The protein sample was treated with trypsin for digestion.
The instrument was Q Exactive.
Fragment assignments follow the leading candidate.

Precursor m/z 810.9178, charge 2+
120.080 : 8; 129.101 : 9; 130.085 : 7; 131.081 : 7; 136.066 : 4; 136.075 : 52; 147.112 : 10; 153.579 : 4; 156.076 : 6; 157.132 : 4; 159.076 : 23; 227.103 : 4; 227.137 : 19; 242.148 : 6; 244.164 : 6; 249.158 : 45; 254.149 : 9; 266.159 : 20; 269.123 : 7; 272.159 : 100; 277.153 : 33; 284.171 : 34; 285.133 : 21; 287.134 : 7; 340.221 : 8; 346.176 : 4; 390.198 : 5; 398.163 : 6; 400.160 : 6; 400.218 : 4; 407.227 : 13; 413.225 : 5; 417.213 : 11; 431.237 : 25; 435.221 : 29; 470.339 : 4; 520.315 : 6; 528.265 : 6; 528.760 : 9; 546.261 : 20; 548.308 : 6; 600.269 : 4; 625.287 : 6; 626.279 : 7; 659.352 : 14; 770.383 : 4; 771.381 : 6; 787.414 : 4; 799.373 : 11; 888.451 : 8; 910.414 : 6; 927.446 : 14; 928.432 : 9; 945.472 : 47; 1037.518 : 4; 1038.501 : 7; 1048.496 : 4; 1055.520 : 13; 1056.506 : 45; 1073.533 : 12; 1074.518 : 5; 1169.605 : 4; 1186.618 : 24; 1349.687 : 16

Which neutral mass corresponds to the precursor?
From (m/z − 1.00728) × 2 we get 1619.821 Da.

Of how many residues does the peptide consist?
Number of residues: 14.

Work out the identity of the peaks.
147.112 [y1], 284.171 [y2], 431.237 [y3], 546.261 [y4], 659.352 [y5], 787.414 [y6], 888.451 [y7], 945.472 [y8], 1073.533 [y9], 1186.618 [y10], 1349.687 [y11], 159.076 [b2], 272.159 [b3], 435.221 [b4], 548.308 [b5], 129.101 [y1-H2O], 130.085 [y1-NH3], 266.159 [y2-H2O], 413.225 [y3-H2O], 770.383 [y6-NH3], 1055.520 [y9-H2O], 1056.506 [y9-NH3], 528.760 [y9-NH3^2+], 1169.605 [y10-NH3], 254.149 [b3-H2O], 417.213 [b4-H2O], 131.081 [a2], 244.164 [a3], 407.227 [a4], 242.148 [internal-LQ], 249.158 [internal-IY-CO], 269.123 [internal-QGT-H2O], 277.153 [internal-IY], 285.133 [internal-FH], 287.134 [internal-QGT], 400.160 [internal-DFH], 400.218 [internal-LQGT], 120.080 [imm(F)], 136.075 [imm(Y)]

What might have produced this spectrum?
SAIYLQGTQLDFHK
Match confidence: confident

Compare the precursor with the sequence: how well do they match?
The theoretical m/z is 810.9227, which gives an error of -6.0 ppm.

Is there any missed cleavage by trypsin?
No.